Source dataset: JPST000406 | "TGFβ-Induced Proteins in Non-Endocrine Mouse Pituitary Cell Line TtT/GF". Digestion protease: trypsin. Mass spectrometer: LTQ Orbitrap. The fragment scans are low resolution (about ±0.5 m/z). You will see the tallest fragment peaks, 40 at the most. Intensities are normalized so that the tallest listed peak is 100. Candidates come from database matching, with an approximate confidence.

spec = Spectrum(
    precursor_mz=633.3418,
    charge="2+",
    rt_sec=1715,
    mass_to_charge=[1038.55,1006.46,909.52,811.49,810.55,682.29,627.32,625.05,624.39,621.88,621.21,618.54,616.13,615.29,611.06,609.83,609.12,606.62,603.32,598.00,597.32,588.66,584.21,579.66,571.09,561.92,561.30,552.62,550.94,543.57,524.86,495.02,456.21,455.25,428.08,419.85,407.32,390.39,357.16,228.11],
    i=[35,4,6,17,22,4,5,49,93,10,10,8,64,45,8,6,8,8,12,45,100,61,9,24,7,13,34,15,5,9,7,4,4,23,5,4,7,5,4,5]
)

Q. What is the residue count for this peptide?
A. 11 residues long.

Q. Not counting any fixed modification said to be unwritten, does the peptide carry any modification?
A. Yes, specifically a heavy SILAC label on K11.

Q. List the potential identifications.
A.
1) VQEVQQVSTNK(+6) [99%]

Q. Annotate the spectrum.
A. 228.11 (b2); 357.16 (b3); 428.08 (a4); 455.25 (y4); 584.21 (b5); 624.39 (prec-H2O++); 682.29 (y6); 810.55 (y7); 909.52 (y8); 1038.55 (y9)